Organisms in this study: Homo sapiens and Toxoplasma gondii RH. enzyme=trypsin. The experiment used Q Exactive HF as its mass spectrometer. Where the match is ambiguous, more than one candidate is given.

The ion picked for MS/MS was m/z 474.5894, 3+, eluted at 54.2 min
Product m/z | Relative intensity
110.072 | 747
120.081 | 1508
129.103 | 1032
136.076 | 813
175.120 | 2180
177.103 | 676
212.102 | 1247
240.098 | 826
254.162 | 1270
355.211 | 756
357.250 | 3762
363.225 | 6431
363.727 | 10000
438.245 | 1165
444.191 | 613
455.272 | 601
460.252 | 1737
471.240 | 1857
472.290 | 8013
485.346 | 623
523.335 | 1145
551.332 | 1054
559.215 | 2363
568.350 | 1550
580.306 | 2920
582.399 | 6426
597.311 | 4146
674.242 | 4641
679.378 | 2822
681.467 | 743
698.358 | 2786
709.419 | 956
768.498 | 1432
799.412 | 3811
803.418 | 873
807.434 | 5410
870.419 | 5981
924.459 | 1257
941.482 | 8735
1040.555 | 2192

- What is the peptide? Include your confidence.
  GGPAVVAATTHAVDR (99%)

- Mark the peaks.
  175.120	y1
460.252	y4
597.311	y5
698.358	y6
799.412	y7
941.482	y9
471.240	y9^2
1040.555	y10
212.102	b3
924.459	y9-17
807.434	b10-18
110.072	immonium H
Probably co-isolated: AATSSMTSVPKPLK (3+, m/z 473.26): y3 357.250, y4 485.346, y5 582.399, y6 681.467, y7 768.498